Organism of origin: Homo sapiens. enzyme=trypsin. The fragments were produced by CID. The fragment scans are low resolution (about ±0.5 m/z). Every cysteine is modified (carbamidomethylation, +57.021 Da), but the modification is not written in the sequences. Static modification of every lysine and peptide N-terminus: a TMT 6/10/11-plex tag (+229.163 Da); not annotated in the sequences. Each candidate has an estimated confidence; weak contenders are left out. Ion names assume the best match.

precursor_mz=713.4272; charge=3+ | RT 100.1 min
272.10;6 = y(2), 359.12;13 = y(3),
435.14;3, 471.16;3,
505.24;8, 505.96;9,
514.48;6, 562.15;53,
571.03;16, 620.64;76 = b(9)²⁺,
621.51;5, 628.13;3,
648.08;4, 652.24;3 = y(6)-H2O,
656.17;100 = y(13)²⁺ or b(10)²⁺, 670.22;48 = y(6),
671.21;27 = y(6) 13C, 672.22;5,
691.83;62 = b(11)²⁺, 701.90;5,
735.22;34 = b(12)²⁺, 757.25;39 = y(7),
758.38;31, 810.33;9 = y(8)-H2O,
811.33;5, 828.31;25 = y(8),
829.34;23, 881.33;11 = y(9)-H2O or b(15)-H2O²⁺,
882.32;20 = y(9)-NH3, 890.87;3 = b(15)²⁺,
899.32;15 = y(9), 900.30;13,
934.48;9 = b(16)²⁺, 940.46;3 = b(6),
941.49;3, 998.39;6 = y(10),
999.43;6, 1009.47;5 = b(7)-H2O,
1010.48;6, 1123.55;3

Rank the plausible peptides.
IIIEELSLVAASPTLSPR - 99%

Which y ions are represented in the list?
y2, y3, y6, y7, y8, y9 and y10.

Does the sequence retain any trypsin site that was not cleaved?
The peptide contains none.

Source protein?
Serine/threonine-protein kinase N2 (PKN2, Q16513), residues 291 to 308.